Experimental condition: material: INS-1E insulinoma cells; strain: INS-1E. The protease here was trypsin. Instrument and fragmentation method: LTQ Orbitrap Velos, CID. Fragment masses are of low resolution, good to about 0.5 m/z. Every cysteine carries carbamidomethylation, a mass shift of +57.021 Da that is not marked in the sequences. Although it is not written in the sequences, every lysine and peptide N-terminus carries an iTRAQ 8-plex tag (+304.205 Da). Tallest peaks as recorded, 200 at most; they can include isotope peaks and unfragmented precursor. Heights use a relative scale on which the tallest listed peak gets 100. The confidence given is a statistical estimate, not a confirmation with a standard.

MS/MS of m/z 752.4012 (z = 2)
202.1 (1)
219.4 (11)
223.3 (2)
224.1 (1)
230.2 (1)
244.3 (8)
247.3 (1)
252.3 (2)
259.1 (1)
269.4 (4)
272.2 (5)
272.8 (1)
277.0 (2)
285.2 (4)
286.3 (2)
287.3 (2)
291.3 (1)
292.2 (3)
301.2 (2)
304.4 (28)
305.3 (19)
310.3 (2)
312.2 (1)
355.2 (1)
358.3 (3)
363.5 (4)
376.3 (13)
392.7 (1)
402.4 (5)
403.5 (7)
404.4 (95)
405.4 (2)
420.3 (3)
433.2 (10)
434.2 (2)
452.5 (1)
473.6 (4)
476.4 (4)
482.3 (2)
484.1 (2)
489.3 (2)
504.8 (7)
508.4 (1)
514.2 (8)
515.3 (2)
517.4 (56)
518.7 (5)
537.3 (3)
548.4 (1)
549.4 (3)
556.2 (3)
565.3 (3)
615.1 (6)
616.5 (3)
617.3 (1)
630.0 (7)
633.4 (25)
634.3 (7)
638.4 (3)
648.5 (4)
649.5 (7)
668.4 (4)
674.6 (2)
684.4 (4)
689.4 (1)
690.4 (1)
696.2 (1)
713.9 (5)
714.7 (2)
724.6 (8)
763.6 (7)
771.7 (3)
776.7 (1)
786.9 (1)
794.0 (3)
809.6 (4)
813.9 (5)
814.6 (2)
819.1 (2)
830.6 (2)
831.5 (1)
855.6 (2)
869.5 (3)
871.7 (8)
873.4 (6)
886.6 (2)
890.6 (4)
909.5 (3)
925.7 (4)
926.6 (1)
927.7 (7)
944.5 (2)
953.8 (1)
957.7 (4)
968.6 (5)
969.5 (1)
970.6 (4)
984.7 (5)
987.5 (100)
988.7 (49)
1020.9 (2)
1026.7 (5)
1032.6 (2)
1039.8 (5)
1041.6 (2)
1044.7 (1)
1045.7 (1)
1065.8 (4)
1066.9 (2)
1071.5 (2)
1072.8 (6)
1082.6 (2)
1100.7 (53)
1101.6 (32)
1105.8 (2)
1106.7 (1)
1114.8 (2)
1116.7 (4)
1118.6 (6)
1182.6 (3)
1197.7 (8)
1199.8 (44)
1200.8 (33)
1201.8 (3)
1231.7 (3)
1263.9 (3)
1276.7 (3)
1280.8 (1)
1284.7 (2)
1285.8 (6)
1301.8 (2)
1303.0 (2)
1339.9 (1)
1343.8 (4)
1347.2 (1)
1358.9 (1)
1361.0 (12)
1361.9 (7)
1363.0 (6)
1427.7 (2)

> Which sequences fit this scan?
VLPQEAEEER
ID confidence: 0.99

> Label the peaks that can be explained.
y2 304.4, y3 433.2, y5 633.4, y7 890.6, y8 987.5, y9 1100.7, b1 404.4, b2 517.4, b5 871.7, y2-NH3 287.3, y8-NH3 970.6, b4-H2O 724.6, b8-H2O 1182.6, a1 376.3, a9 1301.8, b1 iso1 405.4, y3 iso1 434.2, y5 iso1 634.3, y8 iso1 988.7, y9 iso1 1101.6

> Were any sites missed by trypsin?
No missed cleavages.

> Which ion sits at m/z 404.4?
Ion: b1. m/z: 404.4. Corresponds to the first residue (V), charge 1+.